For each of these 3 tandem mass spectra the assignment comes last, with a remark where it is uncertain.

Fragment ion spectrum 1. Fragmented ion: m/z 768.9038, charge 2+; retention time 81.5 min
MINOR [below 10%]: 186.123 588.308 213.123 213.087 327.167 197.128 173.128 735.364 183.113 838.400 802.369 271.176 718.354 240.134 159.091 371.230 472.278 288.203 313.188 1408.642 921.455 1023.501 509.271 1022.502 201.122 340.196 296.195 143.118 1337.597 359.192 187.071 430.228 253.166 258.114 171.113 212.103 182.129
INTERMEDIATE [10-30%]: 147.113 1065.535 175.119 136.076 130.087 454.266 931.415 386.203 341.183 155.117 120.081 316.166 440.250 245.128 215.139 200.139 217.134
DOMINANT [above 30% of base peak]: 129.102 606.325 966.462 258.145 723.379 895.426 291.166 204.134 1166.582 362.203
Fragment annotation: 175.119 [y1 +R]; 288.203 [y2 +L]; 723.379 [y6]; 838.400 [y7 +D]; 895.426 [y8 +G]; 966.462 [y9 +A]; 1065.535 [y10 +V]; 1166.582 [y11 +T]; 258.145 [b3 +SGL]; 371.230 [b4 +L]; 472.278 [b5 +T]; 271.176 [y2-NH3]; 240.134 [b3-H2O]; 454.266 [b5-H2O]; 136.076 [immonium Y]
Likeliest peptide: SGLLTVAGDGSYQLR (0.99)
Precursor mass error: -0.9 ppm
Intensity explained: 36%
Bonds covered: 9 of 14
Peptide ends: one end was not made by the enzyme

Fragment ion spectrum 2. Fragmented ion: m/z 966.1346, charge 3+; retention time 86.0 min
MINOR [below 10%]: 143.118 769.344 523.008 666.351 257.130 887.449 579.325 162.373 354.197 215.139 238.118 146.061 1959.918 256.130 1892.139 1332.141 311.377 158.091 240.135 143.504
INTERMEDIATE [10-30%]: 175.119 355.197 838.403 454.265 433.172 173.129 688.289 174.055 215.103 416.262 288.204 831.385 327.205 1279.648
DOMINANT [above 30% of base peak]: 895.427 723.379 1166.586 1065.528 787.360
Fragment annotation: 175.119 [y1 +R]; 288.204 [y2 +L]; 416.262 [y3 +Q]; 579.325 [y4 +Y]; 666.351 [y5 +S]; 723.379 [y6 +G]; 838.403 [y7 +D]; 895.427 [y8 +G]; 1065.528 [y10 +VA]; 1166.586 [y11 +T]; 1279.648 [y12 +L]; 215.103 [b2 +VD]; 433.172 [b3 +W(diox)]; 688.289 [b6 +PSA]; 787.360 [b7 +V]; 158.091 [y1-NH3]; 769.344 [b7-H2O]; 215.139 [internal LT]; 238.118 [internal PSA-H2O]; 256.130 [internal PSA]; 355.197 [internal PSAV]; 454.265 [internal PSAVV]
Likeliest peptide: VDW(diox)PSAVVEGGSSGSGLLTVAGDGSYQLR (0.90)
Precursor mass error: -2.3 ppm
Intensity explained: 76%
Bonds covered: 15 of 28

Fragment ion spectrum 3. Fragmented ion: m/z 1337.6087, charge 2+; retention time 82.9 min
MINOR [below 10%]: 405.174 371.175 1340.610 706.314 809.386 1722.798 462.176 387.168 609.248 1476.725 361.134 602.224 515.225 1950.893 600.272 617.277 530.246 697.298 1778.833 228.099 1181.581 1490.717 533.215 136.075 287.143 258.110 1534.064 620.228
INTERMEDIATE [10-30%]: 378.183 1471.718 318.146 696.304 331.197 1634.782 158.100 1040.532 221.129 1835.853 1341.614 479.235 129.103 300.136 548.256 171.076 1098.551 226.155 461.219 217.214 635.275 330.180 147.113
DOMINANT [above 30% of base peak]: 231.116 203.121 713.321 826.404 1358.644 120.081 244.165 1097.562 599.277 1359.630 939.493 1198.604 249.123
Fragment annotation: 147.113 [y1 +K]; 244.165 [y2 +P]; 331.197 [y3 +S]; 599.277 [y6 +N(-nh3)GN]; 713.321 [y7 +N]; 826.404 [y8 +L]; 939.493 [y9 +L]; 1040.532 [y10 +T]; 1097.562 [y11 +G]; 1198.604 [y12 +T]; 1358.644 [y13 +C(cam)]; 1471.718 [y14 +I]; 1634.782 [y15 +Y]; 1778.833 [y17 +GS]; 1835.853 [y18 +G]; 1950.893 [y19 +D]; 231.116 [b2 +MV]; 378.183 [b3 +F]; 479.235 [b4 +T]; 129.103 [y1-H2O]; 226.155 [y2-H2O]; 809.386 [y8-NH3]; 1181.581 [y12-NH3]; 1341.614 [y13-NH3]; 461.219 [b4-H2O]; 548.256 [b5-H2O]; 706.314 [b7-H2O]; 203.121 [a2]; 221.129 [internal FT-CO]; 249.123 [internal FT]; 361.134 [internal SSAD]; 120.081 [immonium F]; 136.075 [immonium Y]
Likeliest peptide: MVFTSSADGGSYIC(cam)TGTLLNN(-nh3)GNSPK (0.35); MVFTSSADGGSYIC(cam)TGTLLNNGN(-nh3)SPK (0.35)
These differ only in where the modification sits.

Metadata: Digestion was done with trypsin. The measurements were made on Q Exactive HF.